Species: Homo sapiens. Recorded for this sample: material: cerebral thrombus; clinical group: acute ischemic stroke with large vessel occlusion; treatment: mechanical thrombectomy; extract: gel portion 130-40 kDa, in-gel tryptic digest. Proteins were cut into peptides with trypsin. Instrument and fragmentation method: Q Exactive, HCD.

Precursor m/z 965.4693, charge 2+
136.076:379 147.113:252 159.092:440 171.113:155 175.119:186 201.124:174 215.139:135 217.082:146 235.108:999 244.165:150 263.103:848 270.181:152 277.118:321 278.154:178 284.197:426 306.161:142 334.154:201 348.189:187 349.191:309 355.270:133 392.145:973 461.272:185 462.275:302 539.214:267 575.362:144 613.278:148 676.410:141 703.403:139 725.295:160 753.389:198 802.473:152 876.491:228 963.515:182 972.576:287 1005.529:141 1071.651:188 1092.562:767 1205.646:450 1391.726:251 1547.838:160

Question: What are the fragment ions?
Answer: 147.113 = y1; 278.154 = y2; 349.191 = y3; 462.275 = y4; 575.362 = y5; 676.410 = y6; 876.491 = y8; 1005.529 = y9; 1092.562 = y10; 1205.646 = y11; 1391.726 = y12; 263.103 = b2; 392.145 = b3; 539.214 = b4; 725.295 = b5; 235.108 = a2; 201.124 = internal-LS; 215.139 = internal-TL; 217.082 = internal-SE; 277.118 = internal-FE; 306.161 = internal-FW-CO; 334.154 = internal-FW; 159.092 = W immonium

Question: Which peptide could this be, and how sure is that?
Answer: DFEFWLSEAETLLAMK 99%

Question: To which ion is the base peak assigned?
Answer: You are looking at a2 at m/z 235.108, which corresponds to the first 2 residues (DF), charge 1+, minus CO.

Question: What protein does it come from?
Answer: Spectrin alpha chain, erythrocytic 1 (SPTA1, P02549), residues 1618 to 1633.